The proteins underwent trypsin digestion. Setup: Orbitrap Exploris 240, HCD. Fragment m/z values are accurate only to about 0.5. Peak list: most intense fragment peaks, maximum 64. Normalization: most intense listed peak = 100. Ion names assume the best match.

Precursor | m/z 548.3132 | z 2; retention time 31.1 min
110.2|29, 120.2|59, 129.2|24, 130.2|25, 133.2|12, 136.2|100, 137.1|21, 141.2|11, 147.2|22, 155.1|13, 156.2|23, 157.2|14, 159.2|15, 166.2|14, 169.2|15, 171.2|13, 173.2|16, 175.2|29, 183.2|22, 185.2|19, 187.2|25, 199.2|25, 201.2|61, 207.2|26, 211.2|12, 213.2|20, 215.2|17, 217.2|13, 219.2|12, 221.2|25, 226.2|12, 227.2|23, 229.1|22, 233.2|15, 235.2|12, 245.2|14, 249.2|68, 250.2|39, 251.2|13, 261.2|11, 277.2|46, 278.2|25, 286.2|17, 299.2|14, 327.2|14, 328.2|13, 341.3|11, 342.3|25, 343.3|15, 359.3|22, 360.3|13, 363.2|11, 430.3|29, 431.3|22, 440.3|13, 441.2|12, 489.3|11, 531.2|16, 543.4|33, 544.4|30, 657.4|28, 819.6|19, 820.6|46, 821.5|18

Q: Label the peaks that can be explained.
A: 175.2 = y1 +R; 359.3 = y3 +PS; 430.3 = y4 +A; 543.4 = y5 +L; 819.6 = y7 +YL; 277.2 = b2 +IY; 440.3 = b3 +Y; 341.3 = y3-H2O; 249.2 = a2; 136.2 = immonium Y

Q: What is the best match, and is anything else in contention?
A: IYYLLAPSR
Probability correct: 0.98

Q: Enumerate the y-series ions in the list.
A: y1, y3, y4, y5 and y7.